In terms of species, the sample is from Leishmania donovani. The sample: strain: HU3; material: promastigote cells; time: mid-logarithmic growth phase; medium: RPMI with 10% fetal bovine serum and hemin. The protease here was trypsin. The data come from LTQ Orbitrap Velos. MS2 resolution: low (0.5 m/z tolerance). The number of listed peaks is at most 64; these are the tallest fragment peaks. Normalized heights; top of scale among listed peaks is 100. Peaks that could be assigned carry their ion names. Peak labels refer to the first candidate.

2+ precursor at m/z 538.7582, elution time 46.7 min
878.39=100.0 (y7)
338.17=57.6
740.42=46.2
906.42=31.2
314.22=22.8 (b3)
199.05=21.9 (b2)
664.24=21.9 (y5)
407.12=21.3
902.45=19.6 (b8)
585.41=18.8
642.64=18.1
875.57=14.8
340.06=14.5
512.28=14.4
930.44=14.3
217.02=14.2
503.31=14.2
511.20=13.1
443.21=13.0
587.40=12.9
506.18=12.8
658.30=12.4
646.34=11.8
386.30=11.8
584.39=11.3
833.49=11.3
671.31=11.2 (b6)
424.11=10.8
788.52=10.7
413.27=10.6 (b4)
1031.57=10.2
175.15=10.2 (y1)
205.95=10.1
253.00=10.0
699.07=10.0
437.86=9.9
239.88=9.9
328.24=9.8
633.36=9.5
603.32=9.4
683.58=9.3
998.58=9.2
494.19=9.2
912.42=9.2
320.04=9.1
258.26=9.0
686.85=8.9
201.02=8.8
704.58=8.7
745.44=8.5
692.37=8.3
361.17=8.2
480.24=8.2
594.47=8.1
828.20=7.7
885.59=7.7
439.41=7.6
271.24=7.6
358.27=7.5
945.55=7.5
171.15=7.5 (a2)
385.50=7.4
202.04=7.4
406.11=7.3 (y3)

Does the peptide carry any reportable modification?
Yes. To be listed: carbamidomethylation on C7.

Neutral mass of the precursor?
Multiplying (m/z − 1.00728) by 2 gives a neutral mass of 1075.502 Da.

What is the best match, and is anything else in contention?
VVDVEEC[+57.0215]AR (0.95)

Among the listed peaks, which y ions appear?
y1, y3, y5 and y7.

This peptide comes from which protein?
TPR repeat family protein (CGC20_20680, A0A3Q8IHU2), residues 69 to 77.

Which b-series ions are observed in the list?
b2, b3, b4, b6 and b8.

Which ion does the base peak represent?
m/z 878.39 represents y7, namely the last 7 residues (DVEECAR), charge 1+.